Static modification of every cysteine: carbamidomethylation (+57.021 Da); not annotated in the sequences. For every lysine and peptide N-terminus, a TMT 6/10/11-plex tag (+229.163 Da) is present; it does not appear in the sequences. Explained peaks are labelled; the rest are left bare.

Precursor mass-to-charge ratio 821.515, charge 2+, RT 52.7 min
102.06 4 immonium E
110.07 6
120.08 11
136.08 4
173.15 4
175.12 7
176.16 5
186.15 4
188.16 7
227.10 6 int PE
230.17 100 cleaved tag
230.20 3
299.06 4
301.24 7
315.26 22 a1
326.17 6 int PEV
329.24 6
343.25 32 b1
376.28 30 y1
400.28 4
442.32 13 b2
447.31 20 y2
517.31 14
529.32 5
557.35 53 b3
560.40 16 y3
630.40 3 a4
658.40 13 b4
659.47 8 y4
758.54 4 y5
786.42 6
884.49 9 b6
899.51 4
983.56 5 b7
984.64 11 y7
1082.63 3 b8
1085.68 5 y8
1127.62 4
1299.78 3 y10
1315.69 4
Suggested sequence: IVDTPEVVLAK
Confidence in the match: 99%
Elemental formula: C70[13C]8H134N14[15N]2O21
Calculated monoisotopic mass: 1641.0119 Da
Explained intensity: 77%
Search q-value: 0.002
Source protein: Nebulin (Neb, A0A571BF58)
Measured neutral mass: 1641.015 Da
Cleavage: one end was not made by the enzyme
Stretches of unproven order: P5-E6

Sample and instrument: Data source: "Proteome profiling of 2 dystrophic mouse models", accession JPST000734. Organism(s): Mus musculus. Experimental condition: strain: C57BL/6 background; material: tibialis anterior muscle; health: mixed: healthy and Duchenne muscular dystrophy models; multiplexed genotypes: wild type, mdx, mdx52 (3 mice each); fraction: IEF fraction 39. The proteins were cleaved with trypsin. Note that the data were acquired on Q Exactive with HCD fragmentation.